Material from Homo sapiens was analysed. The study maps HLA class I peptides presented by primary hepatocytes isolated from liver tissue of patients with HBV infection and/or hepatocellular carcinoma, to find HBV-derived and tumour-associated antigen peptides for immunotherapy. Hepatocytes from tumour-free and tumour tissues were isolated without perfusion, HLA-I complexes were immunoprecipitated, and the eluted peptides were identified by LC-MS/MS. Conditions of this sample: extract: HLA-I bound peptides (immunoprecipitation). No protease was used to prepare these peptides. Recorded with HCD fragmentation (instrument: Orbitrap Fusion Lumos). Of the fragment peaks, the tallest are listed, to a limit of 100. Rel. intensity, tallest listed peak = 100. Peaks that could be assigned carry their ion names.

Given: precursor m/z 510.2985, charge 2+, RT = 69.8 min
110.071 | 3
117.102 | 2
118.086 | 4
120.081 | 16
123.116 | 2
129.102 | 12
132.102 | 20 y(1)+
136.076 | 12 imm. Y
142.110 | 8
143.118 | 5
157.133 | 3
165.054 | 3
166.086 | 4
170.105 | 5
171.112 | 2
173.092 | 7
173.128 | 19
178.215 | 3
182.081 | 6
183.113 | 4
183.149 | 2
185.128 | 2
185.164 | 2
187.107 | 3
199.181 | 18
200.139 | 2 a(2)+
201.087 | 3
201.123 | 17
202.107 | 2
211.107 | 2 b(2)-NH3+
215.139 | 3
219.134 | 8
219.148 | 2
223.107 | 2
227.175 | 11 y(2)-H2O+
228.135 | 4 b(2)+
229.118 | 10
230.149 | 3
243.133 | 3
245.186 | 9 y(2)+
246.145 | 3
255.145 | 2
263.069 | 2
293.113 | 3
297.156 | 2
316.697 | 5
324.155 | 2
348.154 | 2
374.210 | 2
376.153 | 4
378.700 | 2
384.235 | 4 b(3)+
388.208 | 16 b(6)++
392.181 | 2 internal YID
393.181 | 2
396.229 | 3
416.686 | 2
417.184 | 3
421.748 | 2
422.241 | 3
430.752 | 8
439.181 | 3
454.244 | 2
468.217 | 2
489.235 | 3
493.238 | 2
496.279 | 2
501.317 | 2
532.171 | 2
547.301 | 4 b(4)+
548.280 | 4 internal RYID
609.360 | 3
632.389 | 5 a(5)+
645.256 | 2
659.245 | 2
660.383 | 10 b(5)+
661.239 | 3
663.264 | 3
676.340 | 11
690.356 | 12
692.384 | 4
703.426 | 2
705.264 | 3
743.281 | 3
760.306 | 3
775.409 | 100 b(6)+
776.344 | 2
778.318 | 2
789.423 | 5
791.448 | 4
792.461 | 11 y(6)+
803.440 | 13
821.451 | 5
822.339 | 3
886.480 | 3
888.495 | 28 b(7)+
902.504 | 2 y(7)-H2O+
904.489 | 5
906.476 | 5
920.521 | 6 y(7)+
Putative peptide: VQRYIDLL
Assignment confidence: 50%
Other candidates: VQRYIDLI 50%
Mass alone cannot separate the I and L versions.
Measured neutral mass: 1018.582 Da